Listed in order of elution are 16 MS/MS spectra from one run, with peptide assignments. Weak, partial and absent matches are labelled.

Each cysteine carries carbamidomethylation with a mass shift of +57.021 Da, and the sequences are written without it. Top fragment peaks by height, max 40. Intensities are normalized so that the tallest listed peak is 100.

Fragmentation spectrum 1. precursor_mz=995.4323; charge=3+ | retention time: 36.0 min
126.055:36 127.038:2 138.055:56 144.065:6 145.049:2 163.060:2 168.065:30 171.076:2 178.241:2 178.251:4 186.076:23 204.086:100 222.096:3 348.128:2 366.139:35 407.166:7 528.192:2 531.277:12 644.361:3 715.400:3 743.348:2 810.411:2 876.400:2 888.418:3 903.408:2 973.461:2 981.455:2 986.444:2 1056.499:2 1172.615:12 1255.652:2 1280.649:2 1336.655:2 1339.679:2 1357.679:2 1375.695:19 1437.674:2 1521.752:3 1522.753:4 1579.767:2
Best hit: N[+1809.6661]ETLALPAESK at M+2
Certainty: fairly high
Calculated monoisotopic mass: 2981.2745 Da
Bonds covered: 3 of 10
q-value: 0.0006
Taxon: Homo sapiens
Measured neutral mass: 2983.275 Da (M+2 peak)
Order not fixed by the main ion series: N1-L4, P7-K11
Identified fragments: 138.055 [ox HexNAc fragment], 144.065 [ox HexNAc fragment], 168.065 [ox HexNAc-2H2O], 186.076 [ox HexNAc-H2O], 204.086 [ox HexNAc], 366.139 [ox HexHexNAc], 528.192 [ox Hex2HexNAc], 531.277 [y5+], 644.361 [y6+], 715.400 [y7+], 1172.615 [Y0+], 1375.695 [Y1+], 1521.752 [Y1+Fuc+], 1522.753 [Y1+Fuc+ iso1]

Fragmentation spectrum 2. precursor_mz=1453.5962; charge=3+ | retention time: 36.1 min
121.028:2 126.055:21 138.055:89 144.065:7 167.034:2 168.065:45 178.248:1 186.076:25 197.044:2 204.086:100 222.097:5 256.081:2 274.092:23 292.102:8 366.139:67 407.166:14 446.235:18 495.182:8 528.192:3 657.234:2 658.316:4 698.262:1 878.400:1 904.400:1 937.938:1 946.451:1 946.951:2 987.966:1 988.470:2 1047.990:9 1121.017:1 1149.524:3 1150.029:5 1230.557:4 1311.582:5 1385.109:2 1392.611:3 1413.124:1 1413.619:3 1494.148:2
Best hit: no confident match
Measured neutral mass: 4357.767 Da

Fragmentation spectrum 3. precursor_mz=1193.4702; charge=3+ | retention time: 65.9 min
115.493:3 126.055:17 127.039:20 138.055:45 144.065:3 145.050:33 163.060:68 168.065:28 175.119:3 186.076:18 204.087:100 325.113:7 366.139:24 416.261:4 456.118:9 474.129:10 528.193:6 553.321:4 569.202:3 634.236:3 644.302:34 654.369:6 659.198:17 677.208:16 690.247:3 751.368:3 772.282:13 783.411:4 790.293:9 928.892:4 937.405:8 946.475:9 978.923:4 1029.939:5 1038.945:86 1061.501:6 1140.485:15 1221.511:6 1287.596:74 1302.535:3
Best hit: none found
Measured neutral mass: 3577.389 Da

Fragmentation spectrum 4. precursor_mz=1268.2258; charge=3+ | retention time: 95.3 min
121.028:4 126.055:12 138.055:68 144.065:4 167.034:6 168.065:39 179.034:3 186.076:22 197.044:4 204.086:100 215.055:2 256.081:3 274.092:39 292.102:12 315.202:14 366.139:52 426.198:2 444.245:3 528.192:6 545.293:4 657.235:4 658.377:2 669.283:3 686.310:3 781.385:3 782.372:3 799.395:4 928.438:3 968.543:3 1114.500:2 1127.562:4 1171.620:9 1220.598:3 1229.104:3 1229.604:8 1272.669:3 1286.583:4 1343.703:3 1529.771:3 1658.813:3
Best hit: ADGTVNQIEGEATPVN[+1548.5448]LTEPAK
Certainty: fairly high
Calculated monoisotopic mass: 3801.6573 Da
Bonds covered: 9 of 21
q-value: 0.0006
Taxon: Homo sapiens
Measured neutral mass: 3801.656 Da
Order not fixed by the main ion series: A1-Q7, G10-E11, A12-T13, P14-N16, P20-K22
Identified fragments: 138.055 [ox HexNAc fragment], 144.065 [ox HexNAc fragment], 168.065 [ox HexNAc-2H2O], 186.076 [ox HexNAc-H2O], 204.086 [ox HexNAc], 274.092 [ox NeuAc-H2O], 292.102 [ox NeuAc], 315.202 [y3+], 366.139 [ox HexHexNAc], 426.198 [b5-H2O+], 444.245 [y4+], 528.192 [ox Hex2HexNAc], 545.293 [y5+], 657.235 [ox HexHexNAcNeuAc], 658.377 [y6+], 669.283 [b7-NH3+], 686.310 [b7+], 781.385 [b8-H2O+], 782.372 [b8-NH3+], 799.395 [b8+], 928.438 [b9+], 968.543 [y9+], 1114.500 [b11+], 1127.562 [Y0++], 1229.104 [Y1++], 1229.604 [Y1++ iso1], 1286.583 [b13+]

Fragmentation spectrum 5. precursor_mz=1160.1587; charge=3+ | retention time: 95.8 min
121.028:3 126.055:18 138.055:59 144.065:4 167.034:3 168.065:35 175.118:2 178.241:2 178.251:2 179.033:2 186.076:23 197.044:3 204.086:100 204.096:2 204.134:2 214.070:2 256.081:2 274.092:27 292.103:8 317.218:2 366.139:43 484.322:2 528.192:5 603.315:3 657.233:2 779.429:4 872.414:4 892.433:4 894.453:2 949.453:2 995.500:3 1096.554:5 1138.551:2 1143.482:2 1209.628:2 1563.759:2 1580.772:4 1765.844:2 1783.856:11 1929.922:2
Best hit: EAGN[+1897.6821]ITTDGYEILGK
Certainty: fairly high
Calculated monoisotopic mass: 3477.4551 Da
Bonds covered: 7 of 14
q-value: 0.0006
Taxon: Homo sapiens
Measured neutral mass: 3477.454 Da
Order not fixed by the main ion series: E1-N4, G9-I12, G14-K15
Identified fragments: 138.055 [ox HexNAc fragment], 144.065 [ox HexNAc fragment], 168.065 [ox HexNAc-2H2O], 186.076 [ox HexNAc-H2O], 204.086 [ox HexNAc], 204.134 [y2+], 274.092 [ox NeuAc-H2O], 292.103 [ox NeuAc], 317.218 [y3+], 366.139 [ox HexHexNAc], 528.192 [ox Hex2HexNAc], 657.233 [ox HexHexNAcNeuAc], 779.429 [y7+], 892.433 [Y1++], 894.453 [y8+], 995.500 [y9+], 1096.554 [y10+], 1209.628 [y11+], 1580.772 [Y0+], 1783.856 [Y1+], 1929.922 [Y1+Fuc+]

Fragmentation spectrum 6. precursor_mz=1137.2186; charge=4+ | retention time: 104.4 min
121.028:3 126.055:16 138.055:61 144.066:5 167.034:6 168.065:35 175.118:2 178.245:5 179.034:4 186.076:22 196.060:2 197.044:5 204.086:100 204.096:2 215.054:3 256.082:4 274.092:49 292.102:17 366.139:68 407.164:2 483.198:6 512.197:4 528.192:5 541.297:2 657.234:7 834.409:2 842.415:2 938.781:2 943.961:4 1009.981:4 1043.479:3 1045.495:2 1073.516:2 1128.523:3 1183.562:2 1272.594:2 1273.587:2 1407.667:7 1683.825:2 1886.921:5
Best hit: LANLTQGEDQYYLR carrying about 2862 Da of N-glycan of unsettled composition
Certainty: fairly high
Measured neutral mass: 4544.845 Da
Identified fragments: 138.055 [ox HexNAc fragment], 144.066 [ox HexNAc fragment], 168.065 [ox HexNAc-2H2O], 175.118 [y1+], 186.076 [ox HexNAc-H2O], 204.086 [ox HexNAc], 274.092 [ox NeuAc-H2O], 292.102 [ox NeuAc], 366.139 [ox HexHexNAc], 512.197 [ox HexHexNAcFuc], 528.192 [ox Hex2HexNAc], 657.234 [ox HexHexNAcNeuAc], 842.415 [Y0++], 943.961 [Y1++], 1043.479 [y8+], 1045.495 [Y2++], 1272.594 [y10+], 1273.587 [y10+ iso1], 1683.825 [Y0+], 1886.921 [Y1+]

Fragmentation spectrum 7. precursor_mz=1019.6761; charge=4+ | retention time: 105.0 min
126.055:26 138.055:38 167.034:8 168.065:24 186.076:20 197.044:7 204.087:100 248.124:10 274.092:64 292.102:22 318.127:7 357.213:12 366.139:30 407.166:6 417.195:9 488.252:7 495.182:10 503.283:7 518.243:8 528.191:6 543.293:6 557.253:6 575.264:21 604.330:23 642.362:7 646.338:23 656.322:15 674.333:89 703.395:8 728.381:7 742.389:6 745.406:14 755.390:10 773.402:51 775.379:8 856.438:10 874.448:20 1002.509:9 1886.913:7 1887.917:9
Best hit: unassigned
Measured neutral mass: 4074.675 Da

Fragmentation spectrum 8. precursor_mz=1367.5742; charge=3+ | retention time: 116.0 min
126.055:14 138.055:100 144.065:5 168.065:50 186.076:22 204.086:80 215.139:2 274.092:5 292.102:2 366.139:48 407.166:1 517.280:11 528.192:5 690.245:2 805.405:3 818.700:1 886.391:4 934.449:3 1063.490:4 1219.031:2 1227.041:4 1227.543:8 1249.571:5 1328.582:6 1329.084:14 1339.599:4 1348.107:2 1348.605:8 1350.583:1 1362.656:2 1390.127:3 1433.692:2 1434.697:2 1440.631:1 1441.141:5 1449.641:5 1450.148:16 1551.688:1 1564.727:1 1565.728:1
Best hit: ELPGVCNETMMALWEECKPCLK plus an N-glycan near 1403 Da; its composition is open, taking the precursor as the M+2 isotope peak
Certainty: fairly high
Measured neutral mass: 4099.701 Da
Identified fragments: 138.055 [ox HexNAc fragment], 144.065 [ox HexNAc fragment], 168.065 [ox HexNAc-2H2O], 186.076 [ox HexNAc-H2O], 204.086 [ox HexNAc], 215.139 [a2+], 366.139 [ox HexHexNAc], 517.280 [y4+], 528.192 [ox Hex2HexNAc], 805.405 [y6+], 934.449 [y7+], 1063.490 [y8+], 1227.041 [y20++], 1227.543 [y20++ iso1], 1249.571 [y9+], 1348.107 [Y0++], 1362.656 [y10+], 1433.692 [y11+], 1434.697 [y11+ iso1], 1449.641 [Y1++], 1450.148 [Y1++ iso1], 1564.727 [y12+], 1565.728 [y12+ iso1]

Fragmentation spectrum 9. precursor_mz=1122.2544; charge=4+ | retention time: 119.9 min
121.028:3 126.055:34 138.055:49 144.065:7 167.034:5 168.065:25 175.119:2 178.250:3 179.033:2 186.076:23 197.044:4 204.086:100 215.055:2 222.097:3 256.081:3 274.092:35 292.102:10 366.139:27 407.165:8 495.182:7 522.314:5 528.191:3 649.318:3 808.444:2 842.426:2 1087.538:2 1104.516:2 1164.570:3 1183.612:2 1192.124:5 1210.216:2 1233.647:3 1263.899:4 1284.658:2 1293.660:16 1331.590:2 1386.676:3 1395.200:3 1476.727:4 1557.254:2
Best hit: unidentified
Measured neutral mass: 4484.988 Da

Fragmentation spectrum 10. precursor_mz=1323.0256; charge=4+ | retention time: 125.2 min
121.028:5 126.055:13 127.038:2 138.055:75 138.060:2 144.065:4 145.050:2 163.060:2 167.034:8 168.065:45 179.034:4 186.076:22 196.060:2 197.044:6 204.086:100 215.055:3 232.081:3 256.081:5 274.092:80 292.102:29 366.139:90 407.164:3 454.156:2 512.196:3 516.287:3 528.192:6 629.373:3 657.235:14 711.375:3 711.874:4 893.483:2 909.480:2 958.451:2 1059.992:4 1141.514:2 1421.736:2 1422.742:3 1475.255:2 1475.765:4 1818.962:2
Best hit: QDQCIYN[+3372.1902]TTYLNVQR at M+1
Certainty: fairly high
Calculated monoisotopic mass: 5287.0796 Da
Bonds covered: 3 of 14
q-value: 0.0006
Taxon: Homo sapiens
Measured neutral mass: 5288.073 Da (M+1 peak)
Order not fixed by the main ion series: Q1-T8, T9-Y10, N12-R15
Identified fragments: 138.055 [ox HexNAc fragment], 144.065 [ox HexNAc fragment], 168.065 [ox HexNAc-2H2O], 186.076 [ox HexNAc-H2O], 204.086 [ox HexNAc], 274.092 [ox NeuAc-H2O], 292.102 [ox NeuAc], 366.139 [ox HexHexNAc], 512.196 [ox HexHexNAcFuc], 516.287 [y4+], 528.192 [ox Hex2HexNAc], 629.373 [y5+], 657.235 [ox HexHexNAcNeuAc], 893.483 [y7+], 958.451 [Y0++], 1059.992 [Y1++]

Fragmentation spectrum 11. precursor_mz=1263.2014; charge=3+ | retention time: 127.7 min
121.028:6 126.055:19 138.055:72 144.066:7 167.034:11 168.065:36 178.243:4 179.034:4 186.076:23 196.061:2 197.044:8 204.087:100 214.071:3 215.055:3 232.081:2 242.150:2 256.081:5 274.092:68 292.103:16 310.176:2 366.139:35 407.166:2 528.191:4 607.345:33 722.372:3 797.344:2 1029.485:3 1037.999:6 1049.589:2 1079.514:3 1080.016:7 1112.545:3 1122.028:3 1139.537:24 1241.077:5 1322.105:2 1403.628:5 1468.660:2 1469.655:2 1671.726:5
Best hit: YFWYHN[+1710.5977]DTLLDPSLYK at M+2
Certainty: fairly high
Calculated monoisotopic mass: 3784.5813 Da
Bonds covered: 5 of 15
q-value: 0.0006
Taxon: Homo sapiens
Measured neutral mass: 3786.582 Da (M+2 peak)
Order not fixed by the main ion series: Y1-H5, N6-D7, T8-L10, P12-L14, Y15-K16
Identified fragments: 138.055 [ox HexNAc fragment], 144.066 [ox HexNAc fragment], 168.065 [ox HexNAc-2H2O], 186.076 [ox HexNAc-H2O], 204.087 [ox HexNAc], 274.092 [ox NeuAc-H2O], 292.103 [ox NeuAc], 310.176 [y2+], 366.139 [ox HexHexNAc], 528.191 [ox Hex2HexNAc], 607.345 [y5+], 722.372 [y6+], 797.344 [b5+], 1037.999 [Y0++], 1049.589 [y9+], 1139.537 [Y1++], 1241.077 [Y2++], 1322.105 [Y3++], 1468.660 [b11+], 1469.655 [b11+ iso1]

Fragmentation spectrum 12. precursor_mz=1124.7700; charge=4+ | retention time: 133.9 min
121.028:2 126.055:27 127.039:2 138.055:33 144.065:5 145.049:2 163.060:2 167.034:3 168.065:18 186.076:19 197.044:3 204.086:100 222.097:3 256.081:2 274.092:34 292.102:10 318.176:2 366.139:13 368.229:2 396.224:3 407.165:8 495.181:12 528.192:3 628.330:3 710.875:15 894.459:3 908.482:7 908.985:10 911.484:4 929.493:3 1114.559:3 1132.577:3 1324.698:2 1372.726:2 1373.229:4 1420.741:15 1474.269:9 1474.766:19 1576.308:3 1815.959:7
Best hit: unidentified
Measured neutral mass: 4495.051 Da

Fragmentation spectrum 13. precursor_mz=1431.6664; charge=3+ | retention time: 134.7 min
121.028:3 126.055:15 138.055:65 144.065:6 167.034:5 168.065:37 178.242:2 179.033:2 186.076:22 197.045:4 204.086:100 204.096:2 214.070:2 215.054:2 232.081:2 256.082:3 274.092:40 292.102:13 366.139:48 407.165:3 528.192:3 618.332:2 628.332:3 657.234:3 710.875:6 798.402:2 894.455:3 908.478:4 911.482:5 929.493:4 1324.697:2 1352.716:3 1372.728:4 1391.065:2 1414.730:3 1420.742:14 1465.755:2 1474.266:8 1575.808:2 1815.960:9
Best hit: unknown
Measured neutral mass: 4291.977 Da

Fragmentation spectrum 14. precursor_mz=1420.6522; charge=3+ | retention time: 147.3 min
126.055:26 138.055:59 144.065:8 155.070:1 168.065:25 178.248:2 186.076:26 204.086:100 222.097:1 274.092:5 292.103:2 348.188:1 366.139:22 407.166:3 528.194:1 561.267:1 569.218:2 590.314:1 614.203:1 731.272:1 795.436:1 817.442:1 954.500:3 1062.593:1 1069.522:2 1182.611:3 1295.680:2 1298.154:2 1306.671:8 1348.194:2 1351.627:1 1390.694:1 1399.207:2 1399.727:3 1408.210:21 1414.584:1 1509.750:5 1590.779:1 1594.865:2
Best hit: AFENVTDLQWLILDHNLLENSK plus an N-glycan near 1648 Da; its composition is open
Certainty: fairly high
Measured neutral mass: 4258.935 Da
Identified fragments: 138.055 [ox HexNAc fragment], 144.065 [ox HexNAc fragment], 168.065 [ox HexNAc-2H2O], 186.076 [ox HexNAc-H2O], 204.086 [ox HexNAc], 348.188 [y3+], 366.139 [ox HexHexNAc], 528.194 [ox Hex2HexNAc], 561.267 [b5+], 590.314 [y5+], 817.442 [y7+], 954.500 [y8+], 1069.522 [y9+], 1182.611 [y10+], 1306.671 [Y0++], 1408.210 [Y1++], 1509.750 [Y2++], 1590.779 [Y3++], 1594.865 [y13+]

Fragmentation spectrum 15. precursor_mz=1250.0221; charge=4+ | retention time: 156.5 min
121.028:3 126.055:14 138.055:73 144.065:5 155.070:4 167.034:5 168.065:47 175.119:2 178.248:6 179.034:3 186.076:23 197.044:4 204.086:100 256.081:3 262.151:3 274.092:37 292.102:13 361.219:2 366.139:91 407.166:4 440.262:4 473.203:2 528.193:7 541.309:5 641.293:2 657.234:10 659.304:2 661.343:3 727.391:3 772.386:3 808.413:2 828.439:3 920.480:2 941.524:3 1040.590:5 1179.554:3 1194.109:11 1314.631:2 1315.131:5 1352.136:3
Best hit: no peptide assigned
Measured neutral mass: 4996.059 Da

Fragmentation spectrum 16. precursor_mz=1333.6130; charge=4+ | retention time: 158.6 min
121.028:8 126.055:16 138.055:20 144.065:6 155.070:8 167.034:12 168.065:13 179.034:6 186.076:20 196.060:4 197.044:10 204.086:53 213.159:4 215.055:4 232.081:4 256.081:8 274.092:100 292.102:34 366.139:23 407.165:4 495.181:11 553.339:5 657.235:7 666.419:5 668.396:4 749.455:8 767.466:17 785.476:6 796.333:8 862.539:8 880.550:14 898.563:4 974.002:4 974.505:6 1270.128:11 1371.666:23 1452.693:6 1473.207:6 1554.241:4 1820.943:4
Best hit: no peptide assigned
Measured neutral mass: 5330.423 Da

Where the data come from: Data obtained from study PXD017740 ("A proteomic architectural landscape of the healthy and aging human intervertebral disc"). Species: Homo sapiens. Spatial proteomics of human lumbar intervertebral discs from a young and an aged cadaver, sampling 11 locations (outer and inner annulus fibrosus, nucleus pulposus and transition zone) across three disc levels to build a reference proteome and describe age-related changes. Conditions of this sample: material: intervertebral disc; extract: 4M guanidine hydrochloride extract, tryptic peptides; fraction: high pH reversed-phase fraction 2. Peptides were generated by digestion with trypsin. Fragmentation was carried out by HCD, with Orbitrap Fusion Lumos as the instrument.